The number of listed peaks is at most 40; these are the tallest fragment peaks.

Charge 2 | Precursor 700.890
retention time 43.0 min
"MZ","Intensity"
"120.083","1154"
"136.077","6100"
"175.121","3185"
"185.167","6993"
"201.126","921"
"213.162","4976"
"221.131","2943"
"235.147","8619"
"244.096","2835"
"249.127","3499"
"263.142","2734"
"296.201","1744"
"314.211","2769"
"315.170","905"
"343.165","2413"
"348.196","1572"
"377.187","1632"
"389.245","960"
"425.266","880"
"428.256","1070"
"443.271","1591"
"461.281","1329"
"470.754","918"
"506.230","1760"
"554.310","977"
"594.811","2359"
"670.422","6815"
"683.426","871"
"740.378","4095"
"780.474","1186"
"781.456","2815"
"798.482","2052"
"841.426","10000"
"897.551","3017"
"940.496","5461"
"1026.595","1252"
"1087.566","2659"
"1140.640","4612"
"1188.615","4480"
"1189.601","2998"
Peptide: LVTFVTGEEHIR
ID confidence: confident
Formula: C63H101N17O19
Matched intensity: 54%
Cleavages seen: 8 of 11
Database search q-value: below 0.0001
Measured neutral mass: 1399.765 Da
Order not shown by the fragments: L1-V2, G7-E8, H10-I11
Identified fragments:
120.083 immonium F
175.121 y1
185.167 a2
201.126 int VT
213.162 b2
221.131 int TF-CO
249.127 int TF
296.201 b3-H2O
314.211 b3
348.196 int VTF
425.266 y3
443.271 b4-H2O
461.281 b4
470.754 y8++
554.310 y4
594.811 y10++
740.378 y6
841.426 y7
940.496 y8
1087.566 y9
1188.615 y10

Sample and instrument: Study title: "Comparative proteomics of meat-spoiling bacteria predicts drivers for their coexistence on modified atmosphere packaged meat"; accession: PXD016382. Recorded for this sample: material: bacterial cells; medium: meat simulation medium; time: exponential growth phase. The sample was digested using trypsin. The measurements used Q Exactive HF-X as the mass spectrometer and HCD for fragmentation.